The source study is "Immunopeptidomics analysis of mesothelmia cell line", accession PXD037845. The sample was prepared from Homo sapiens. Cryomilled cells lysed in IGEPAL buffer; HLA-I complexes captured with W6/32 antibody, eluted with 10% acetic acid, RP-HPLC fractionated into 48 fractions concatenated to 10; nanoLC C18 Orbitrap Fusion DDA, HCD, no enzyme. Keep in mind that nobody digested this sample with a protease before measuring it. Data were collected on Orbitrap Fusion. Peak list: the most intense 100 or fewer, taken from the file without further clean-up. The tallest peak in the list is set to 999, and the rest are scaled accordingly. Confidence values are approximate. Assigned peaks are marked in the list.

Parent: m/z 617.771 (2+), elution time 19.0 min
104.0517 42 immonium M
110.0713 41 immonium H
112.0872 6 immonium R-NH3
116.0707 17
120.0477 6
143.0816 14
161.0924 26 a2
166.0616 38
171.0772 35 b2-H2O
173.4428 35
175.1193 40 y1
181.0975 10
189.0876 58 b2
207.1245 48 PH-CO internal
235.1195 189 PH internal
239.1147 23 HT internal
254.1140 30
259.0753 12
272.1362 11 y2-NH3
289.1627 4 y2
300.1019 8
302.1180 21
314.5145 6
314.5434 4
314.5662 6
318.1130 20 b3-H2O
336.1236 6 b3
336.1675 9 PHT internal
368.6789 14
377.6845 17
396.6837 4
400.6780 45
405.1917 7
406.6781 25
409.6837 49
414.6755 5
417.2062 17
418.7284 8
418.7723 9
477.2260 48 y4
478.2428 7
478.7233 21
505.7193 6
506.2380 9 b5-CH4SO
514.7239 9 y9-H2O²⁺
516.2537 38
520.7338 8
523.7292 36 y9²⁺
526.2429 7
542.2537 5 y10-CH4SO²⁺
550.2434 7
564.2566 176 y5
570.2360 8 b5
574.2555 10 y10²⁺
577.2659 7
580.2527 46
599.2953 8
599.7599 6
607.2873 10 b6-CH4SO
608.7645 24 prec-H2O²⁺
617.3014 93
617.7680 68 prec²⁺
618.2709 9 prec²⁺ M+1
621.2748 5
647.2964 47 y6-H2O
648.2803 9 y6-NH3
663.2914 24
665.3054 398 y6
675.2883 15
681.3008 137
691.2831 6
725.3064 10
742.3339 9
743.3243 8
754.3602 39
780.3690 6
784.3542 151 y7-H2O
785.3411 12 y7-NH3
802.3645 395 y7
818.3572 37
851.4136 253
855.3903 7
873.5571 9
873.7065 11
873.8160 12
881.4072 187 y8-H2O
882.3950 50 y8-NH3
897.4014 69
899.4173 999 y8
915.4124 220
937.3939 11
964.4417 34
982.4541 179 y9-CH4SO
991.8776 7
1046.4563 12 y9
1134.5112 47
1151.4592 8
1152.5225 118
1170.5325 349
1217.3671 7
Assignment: STM(+15.99)PHTSGMNR (almost certain)
Modified residues: oxidation on M3
Elemental formula: C47H79N17O18S2
Bonds covered: 9 of 10
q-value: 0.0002
Source protein: Forkhead box protein O1 (FOXO1, Q12778)